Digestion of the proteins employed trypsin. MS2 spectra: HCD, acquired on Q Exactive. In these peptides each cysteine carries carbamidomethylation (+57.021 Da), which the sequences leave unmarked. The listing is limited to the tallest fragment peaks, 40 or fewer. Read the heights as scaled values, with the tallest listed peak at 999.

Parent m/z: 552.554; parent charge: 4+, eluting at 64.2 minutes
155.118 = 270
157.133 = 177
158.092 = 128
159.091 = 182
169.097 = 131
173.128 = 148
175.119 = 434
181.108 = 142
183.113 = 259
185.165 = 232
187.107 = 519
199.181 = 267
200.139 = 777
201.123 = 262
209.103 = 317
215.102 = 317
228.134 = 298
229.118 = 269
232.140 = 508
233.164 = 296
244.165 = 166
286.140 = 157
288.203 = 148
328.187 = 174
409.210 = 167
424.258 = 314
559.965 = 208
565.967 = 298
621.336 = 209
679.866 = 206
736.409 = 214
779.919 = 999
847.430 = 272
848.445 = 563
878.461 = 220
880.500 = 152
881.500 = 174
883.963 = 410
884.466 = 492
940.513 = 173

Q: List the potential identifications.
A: IDVLAHSLNQLRPELFEGR - 0.99

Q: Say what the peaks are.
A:
mz,ion
158.09,y1-NH3
175.12,y1
181.11,internal-AH-CO
187.11,internal-DV-CO
200.14,internal-LN-CO
201.12,a2
209.10,internal-AH
215.10,internal-DV
228.13,internal-LN
229.12,b2
232.14,y2
328.19,b3
565.97,y14(3+)
621.34,y5
679.87,y11(2+)
736.41,b7
779.92,y13(2+)
847.43,y7
848.45,y14(2+)
883.96,y15(2+)
884.47,y15(2+) M+1
940.51,y16(2+)